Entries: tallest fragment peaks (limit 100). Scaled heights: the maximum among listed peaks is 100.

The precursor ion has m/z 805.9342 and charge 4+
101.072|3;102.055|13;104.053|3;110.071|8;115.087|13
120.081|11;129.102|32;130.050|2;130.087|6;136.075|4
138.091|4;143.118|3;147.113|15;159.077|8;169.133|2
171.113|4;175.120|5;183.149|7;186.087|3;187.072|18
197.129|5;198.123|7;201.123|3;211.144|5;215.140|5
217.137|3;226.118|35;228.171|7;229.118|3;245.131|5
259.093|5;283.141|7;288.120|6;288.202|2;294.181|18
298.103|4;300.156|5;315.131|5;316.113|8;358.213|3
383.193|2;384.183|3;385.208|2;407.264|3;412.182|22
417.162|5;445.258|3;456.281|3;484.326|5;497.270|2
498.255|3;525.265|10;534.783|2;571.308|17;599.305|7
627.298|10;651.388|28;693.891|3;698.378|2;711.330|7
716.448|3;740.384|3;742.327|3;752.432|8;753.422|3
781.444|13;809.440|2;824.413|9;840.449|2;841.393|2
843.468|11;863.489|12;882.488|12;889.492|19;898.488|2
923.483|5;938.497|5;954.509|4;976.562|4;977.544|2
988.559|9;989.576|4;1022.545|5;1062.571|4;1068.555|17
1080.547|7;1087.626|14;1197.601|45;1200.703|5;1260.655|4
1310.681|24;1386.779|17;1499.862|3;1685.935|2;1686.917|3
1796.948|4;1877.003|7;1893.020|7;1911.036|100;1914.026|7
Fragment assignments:
- 101.072: imm. Q
- 102.055: imm. E
- 110.071: imm. H
- 120.081: imm. F
- 129.102: y1-H2O
- 130.087: y1-NH3
- 143.118: int IG-CO
- 147.113: y1
- 159.077: int TG
- 171.113: int IG
- 186.087: int QG
- 187.072: int GE
- 197.129: int LT-H2O
- 198.123: int PQ-CO
- 201.123: int VE-CO
- 211.144: b2-NH3
- 215.140: int LT
- 226.118: int PQ
- 228.171: b2
- 229.118: int VE
- 245.131: int PF
- 259.093: int EE
- 283.141: int PQG
- 288.120: int TGE
- 294.181: y2
- 298.103: int GEE-H2O
- 300.156: int GEI
- 315.131: int QGE
- 316.113: int GEE
- 358.213: int PFL
- 407.264: y3
- 412.182: int PQGE
- 417.162: int TGEE
- 456.281: b4
- 498.255: int PLTGE
- 525.265: int PQGEI
- 534.783: b10²⁺
- 571.308: b5
- 599.305: b11²⁺
- 627.298: int PLTGEE
- 651.388: y5
- 693.891: y12²⁺
- 752.432: y6
- 781.444: b7
- 843.468: y15²⁺
- 882.488: b8
- 889.492: y7
- 898.488: y16-H2O²⁺
- 988.559: y8
- 1068.555: b10
- 1087.626: y9
- 1197.601: b11
- 1200.703: y10
- 1310.681: b12
- 1386.779: y12
- 1499.862: y13
- 1685.935: y15
- 1796.948: y16-NH3
- 1893.020: y17-H2O
- 1911.036: y17
Peptide: VKVEDPLTGEELPQGEIGEIVVHTPFLFK
Probability correct: 99%
Could also be: none found
Modifications: none
Formula: C149H234N34O45
Order taken from the database: V1-K2, V3-E4, P6-L7, G9-E10, P13-Q14, G15-E16, G18-E19, P25-F26

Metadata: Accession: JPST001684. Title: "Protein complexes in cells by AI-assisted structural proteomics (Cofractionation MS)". Sample origin: Bacillus subtilis subsp. subtilis str. 168. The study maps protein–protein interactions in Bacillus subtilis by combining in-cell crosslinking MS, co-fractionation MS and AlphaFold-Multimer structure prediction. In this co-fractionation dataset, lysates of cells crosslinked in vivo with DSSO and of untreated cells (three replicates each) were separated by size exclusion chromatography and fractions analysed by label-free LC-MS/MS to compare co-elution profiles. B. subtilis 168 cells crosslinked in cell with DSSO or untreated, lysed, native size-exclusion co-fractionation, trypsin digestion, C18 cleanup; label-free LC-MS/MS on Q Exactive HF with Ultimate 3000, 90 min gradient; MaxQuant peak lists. Sample details: strain: 168. The protein sample was treated with trypsin for digestion.